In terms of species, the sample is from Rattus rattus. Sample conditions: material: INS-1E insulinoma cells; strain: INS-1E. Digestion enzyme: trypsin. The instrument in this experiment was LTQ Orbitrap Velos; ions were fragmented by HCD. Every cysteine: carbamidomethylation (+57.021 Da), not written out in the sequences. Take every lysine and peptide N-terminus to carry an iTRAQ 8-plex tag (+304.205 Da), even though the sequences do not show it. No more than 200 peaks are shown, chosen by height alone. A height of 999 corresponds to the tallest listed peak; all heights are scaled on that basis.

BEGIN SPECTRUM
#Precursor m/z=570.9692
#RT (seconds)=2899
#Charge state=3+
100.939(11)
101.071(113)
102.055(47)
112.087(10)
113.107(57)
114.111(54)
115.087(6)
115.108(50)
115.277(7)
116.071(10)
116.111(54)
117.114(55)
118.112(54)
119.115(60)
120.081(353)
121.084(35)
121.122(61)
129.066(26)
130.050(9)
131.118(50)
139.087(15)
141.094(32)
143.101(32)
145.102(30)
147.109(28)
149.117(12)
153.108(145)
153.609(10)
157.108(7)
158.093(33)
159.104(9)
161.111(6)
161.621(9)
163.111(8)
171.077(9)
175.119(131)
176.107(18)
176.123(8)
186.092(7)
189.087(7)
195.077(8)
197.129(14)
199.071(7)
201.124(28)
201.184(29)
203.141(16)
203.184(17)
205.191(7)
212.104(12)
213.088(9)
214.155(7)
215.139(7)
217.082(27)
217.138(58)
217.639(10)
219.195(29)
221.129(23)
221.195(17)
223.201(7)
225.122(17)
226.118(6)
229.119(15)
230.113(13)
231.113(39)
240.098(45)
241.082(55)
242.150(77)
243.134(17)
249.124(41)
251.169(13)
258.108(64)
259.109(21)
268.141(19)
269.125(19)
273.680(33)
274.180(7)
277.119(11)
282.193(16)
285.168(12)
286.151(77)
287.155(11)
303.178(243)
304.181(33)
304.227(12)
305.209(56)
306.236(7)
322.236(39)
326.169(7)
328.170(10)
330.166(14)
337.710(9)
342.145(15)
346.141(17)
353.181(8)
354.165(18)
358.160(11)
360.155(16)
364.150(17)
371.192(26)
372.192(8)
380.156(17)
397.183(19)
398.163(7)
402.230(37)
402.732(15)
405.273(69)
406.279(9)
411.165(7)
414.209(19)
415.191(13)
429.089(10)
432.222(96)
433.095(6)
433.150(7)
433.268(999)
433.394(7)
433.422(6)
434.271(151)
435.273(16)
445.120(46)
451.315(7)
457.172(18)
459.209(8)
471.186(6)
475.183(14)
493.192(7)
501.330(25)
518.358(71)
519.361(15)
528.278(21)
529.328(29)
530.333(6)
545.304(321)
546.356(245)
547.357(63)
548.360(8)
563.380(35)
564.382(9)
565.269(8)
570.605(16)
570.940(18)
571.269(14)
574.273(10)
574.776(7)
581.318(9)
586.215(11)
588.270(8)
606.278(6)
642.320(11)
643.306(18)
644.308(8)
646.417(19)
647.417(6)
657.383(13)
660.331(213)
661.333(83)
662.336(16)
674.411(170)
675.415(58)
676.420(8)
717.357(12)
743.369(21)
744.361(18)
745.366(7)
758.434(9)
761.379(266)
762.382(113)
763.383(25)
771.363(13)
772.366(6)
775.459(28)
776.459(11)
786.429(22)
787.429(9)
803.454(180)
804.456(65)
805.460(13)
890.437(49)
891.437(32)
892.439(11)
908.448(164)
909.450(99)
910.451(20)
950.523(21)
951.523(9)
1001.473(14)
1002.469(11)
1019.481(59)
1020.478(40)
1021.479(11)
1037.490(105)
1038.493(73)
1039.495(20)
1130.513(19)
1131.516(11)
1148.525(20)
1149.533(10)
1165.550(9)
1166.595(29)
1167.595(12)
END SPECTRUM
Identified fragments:
* 101.071 = immonium Q
* 102.055 = immonium E
* 112.087 = immonium R-NH3
* 113.107 = reporter
* 114.111 = reporter
* 115.108 = reporter
* 116.111 = reporter
* 117.114 = reporter
* 118.112 = reporter
* 119.115 = reporter
* 121.122 = reporter
* 157.108 = y(1)-H2O
* 158.093 = y(1)-NH3
* 175.119 = y(1)
* 176.123 = y(1) M+1
* 189.087 = internal TD-CO
* 199.071 = internal TD-H2O
* 201.124 = internal DL-CO
* 214.155 = internal LQ-CO
* 215.139 = internal LE-CO
* 217.082 = internal TD
* 221.129 = internal FT-CO
* 225.122 = internal LE-H2O
* 229.119 = internal DL
* 230.113 = internal QE-CO
* 231.113 = internal FT-H2O
* 240.098 = internal QE-H2O
* 242.150 = internal LQ
* 243.134 = internal LE
* 249.124 = internal FT
* 258.108 = internal QE
* 259.109 = internal EF-H2O
* 277.119 = internal EF
* 285.168 = y(2)-H2O
* 286.151 = y(2)-NH3
* 287.155 = y(2)-NH3 M+1
* 303.178 = y(2)
* 304.181 = y(2) M+1
* 305.209 = intact tag
* 330.166 = internal TDL
* 346.141 = internal FTD-H2O
* 353.181 = internal LQE-H2O
* 358.160 = internal DLE
* 364.150 = internal FTD
* 371.192 = internal LQE
* 372.192 = internal LQE M+1
* 405.273 = a(1)
* 406.279 = a(1) M+1
* 414.209 = y(3)-H2O
* 415.191 = y(3)-NH3
* 432.222 = y(3)
* 433.268 = b(1)
* 434.271 = b(1) M+1
* 435.273 = b(1) M+2
* 459.209 = internal TDLE
* 493.192 = internal EFTD
* 518.358 = a(2)
* 519.361 = a(2) M+1
* 528.278 = y(4)-NH3
* 529.328 = b(2)-NH3
* 530.333 = b(2)-NH3 M+1
* 545.304 = y(4)
* 546.356 = b(2)
* 547.357 = b(2) M+1
* 548.360 = b(2) M+2
* 574.273 = y(9)-H2O^2
* 574.776 = y(9)-H2O^2 M+1
* 642.320 = y(5)-H2O
* 643.306 = y(5)-NH3
* 644.308 = y(5)-NH3 M+1
* 646.417 = a(3)
* 647.417 = a(3) M+1
* 657.383 = b(3)-NH3
* 660.331 = y(5)
* 661.333 = y(5) M+1
* 662.336 = y(5) M+2
* 674.411 = b(3)
* 675.415 = b(3) M+1
* 676.420 = b(3) M+2
* 743.369 = y(6)-H2O
* 744.361 = y(6)-H2O M+1
* 745.366 = y(6)-H2O M+2
* 761.379 = y(6)
* 762.382 = y(6) M+1
* 763.383 = y(6) M+2
* 775.459 = a(4)
* 776.459 = a(4) M+1
* 786.429 = b(4)-NH3
* 787.429 = b(4)-NH3 M+1
* 803.454 = b(4)
* 804.456 = b(4) M+1
* 805.460 = b(4) M+2
* 890.437 = y(7)-H2O
* 891.437 = y(7)-H2O M+1
* 892.439 = y(7)-H2O M+2
* 908.448 = y(7)
* 909.450 = y(7) M+1
* 910.451 = y(7) M+2
* 950.523 = b(5)
* 951.523 = b(5) M+1
* 1019.481 = y(8)-H2O
* 1020.478 = y(8)-H2O M+1
* 1021.479 = y(8)-H2O M+2
* 1037.490 = y(8)
* 1038.493 = y(8) M+1
* 1039.495 = y(8) M+2
* 1148.525 = y(9)-NH3
* 1149.533 = y(9)-NH3 M+1
* 1165.550 = y(9)
* 1166.595 = b(7)
* 1167.595 = b(7) M+1
Putative peptide: QLQEFTDLEQR, probability 99%
Modified residues: only the fixed ones | Elemental formula: C67[13C]7H119N20[15N]O25 | Theoretical neutral mass: 1709.8891 Da | Precursor mass error: -2.0 ppm | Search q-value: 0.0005 | Protein match: Protein phosphatase 1 regulatory subunit 37 (Ppp1r37, B2RYF1) | Position in protein: 102-112 | Measured neutral mass: 1709.886 Da